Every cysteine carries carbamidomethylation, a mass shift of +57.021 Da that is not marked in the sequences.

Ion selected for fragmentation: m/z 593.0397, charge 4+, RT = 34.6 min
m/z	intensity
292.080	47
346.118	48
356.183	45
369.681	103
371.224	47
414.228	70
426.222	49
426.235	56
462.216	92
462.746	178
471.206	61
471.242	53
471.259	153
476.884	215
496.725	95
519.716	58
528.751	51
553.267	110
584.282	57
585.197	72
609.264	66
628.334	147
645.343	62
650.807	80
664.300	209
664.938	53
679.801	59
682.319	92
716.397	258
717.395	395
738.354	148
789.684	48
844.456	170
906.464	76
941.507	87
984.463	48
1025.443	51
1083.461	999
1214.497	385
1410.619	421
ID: SDRELHGQCMITPQAQQEIK
Confidence: 0.90
Close rivals: none
PTMs: only the fixed ones
Chemical formula: C97H161N31O34S2
Precursor error: +1.4 ppm
Intensity explained: 69%
Backbone bonds with an ion: 8 of 19
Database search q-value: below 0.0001
Source protein: Aconitase (SAMN05444388_11335, A0A1M5U7Q9)
Organism: Flavobacterium johnsoniae
Precursor neutral mass: 2368.130 Da
Stretches of unproven order: S1-H6, G7-Q8, A15-K20
Annotated peaks: 292.080 is int. CM, 346.118 is int. GQC, 369.681 is b6^2+, 371.224 is y3-18, 462.216 is b8^2+, 462.746 is y8-17^2+, 471.259 is y8^2+, 476.884 is b12^3+, 628.334 is y5-17, 664.300 is b11^2+, 682.319 is int. PQAQQE, 716.397 is y6, 738.354 is b6, 844.456 is y7, 941.507 is y8, 1083.461 is b9, 1214.497 is b10, 1410.619 is b12-18

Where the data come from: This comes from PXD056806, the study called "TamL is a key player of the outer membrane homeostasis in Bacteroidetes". The sample was obtained from Flavobacterium johnsoniae. Recorded for this sample: medium: CYE medium. The enzyme used for digestion was trypsin. Mass spectrometer used: timsTOF Pro.